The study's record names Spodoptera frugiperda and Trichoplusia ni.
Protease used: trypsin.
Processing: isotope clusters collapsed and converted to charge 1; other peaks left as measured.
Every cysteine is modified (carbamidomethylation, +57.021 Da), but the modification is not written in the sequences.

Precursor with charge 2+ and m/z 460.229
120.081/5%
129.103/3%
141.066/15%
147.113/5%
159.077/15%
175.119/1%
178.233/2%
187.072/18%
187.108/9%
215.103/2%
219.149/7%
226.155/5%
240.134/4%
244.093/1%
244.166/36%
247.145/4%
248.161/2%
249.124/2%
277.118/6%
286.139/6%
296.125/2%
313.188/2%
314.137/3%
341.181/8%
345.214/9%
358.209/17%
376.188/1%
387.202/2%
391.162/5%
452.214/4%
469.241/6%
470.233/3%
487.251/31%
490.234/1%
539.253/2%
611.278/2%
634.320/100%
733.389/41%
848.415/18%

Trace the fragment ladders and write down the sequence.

The 2+ precursor at m/z 460.229 corresponds to a neutral mass of 918.443 Da.

With water plus a proton (19.018) as the starting point, the y ladder from the C-terminus reads:
y1 147.113: +128.095 = K
y2 244.166: +97.053 = P
y3 358.209: +114.043 = N
y4 487.251: +129.042 = E
y5 634.320: +147.069 = F
y6 733.389: +99.069 = V
y7 848.415: +115.026 = D
Last y ion to whole peptide (MH+): 71.04 = A

b fragments, read from the N-terminus, starting with one proton (1.007):
b? 187.072: +186.065 = a gap that could be W, or A + D, or E + G
b? 286.139: +99.067 = V

Match = ADVFENPK, mass (calc.) = 918.445 Da.

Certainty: confident, 99%
Annotation: 147.113 (y1), 244.166 (y2), 358.209 (y3), 487.251 (y4), 634.320 (y5), 733.389 (y6), 848.415 (y7), 187.072 (b2), 286.139 (b3), 129.103 (y1-H2O), 226.155 (y2-H2O), 341.181 (y3-NH3), 469.241 (y4-H2O), 159.077 (a2), 187.108 (DV-CO internal), 215.103 (DV internal), 219.149 (VF-CO internal), 244.093 (EN internal), 247.145 (VF internal), 249.124 (FE-CO internal), 277.118 (FE internal), 376.188 (VFE internal), 391.162 (FEN internal), 490.234 (VFEN internal), 120.081 (imm. F)